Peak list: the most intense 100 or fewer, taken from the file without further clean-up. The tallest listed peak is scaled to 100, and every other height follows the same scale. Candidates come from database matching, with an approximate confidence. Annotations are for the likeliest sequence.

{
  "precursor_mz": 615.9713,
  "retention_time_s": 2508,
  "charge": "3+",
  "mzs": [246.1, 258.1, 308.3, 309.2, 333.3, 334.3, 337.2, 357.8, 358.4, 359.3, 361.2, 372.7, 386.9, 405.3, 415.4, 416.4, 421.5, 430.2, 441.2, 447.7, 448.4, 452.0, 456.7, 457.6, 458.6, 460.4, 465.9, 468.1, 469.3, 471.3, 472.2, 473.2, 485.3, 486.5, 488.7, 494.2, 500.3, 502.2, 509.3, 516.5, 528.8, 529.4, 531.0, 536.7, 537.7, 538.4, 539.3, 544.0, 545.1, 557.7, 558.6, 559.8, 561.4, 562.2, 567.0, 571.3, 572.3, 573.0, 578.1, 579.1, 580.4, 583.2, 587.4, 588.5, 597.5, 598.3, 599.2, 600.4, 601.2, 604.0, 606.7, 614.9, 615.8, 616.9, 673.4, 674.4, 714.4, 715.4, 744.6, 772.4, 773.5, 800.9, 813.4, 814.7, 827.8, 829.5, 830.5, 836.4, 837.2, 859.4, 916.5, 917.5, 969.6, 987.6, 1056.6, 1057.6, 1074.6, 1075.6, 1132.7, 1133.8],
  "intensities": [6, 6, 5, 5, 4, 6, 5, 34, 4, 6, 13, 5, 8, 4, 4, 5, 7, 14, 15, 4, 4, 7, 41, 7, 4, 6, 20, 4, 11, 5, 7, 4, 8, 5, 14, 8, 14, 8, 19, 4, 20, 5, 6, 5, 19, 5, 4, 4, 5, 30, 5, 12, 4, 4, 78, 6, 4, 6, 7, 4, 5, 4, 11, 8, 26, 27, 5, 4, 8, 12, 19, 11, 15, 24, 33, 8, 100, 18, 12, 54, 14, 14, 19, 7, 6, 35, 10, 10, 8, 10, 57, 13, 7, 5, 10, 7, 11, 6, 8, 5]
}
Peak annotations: 359.3 = y3 +LAR, 714.4 = y6 +PEE, 357.8 = y6 2+, 829.5 = y7 +D, 916.5 = y8 +S, 987.6 = y9 +A, 494.2 = y9 2+, 1074.6 = y10 +S, 537.7 = y10 2+, 587.4 = y11 2+ +V, 673.4 = b6, 772.4 = b7 +V, 386.9 = b7 2+, 859.4 = b8 +S, 430.2 = b8 2+, 465.9 = b9 2+ +A, 509.3 = b10 2+ +S, 1132.7 = b11 +D, 567.0 = b11 2+, 744.6 = b14 2+ +PEE, 800.9 = b15 2+ +L, 836.4 = b16 2+ +A, 485.3 = y9-H2O 2+, 456.7 = b9-H2O 2+, 500.3 = b10-H2O 2+, 557.7 = b11-H2O 2+, 674.4 = b6 M+1, 715.4 = y6 M+1, 773.5 = b7 M+1, 830.5 = y7 M+1, 917.5 = y8 M+1, 1075.6 = y10 M+1, 1133.8 = b11 M+1
Interpretation: NRDSSLVSASDPEELAR (confident, 99%)
Elemental formula: C74H124N24O31; Precursor error: +3.1 ppm; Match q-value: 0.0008; Observed mass: 1844.892 Da; Residues the ladder does not order: N1-L6, P12-E14

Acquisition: Protein cleavage by trypsin. Recorded on LTQ Orbitrap Elite. Fragment masses are of low resolution, good to about 0.5 m/z.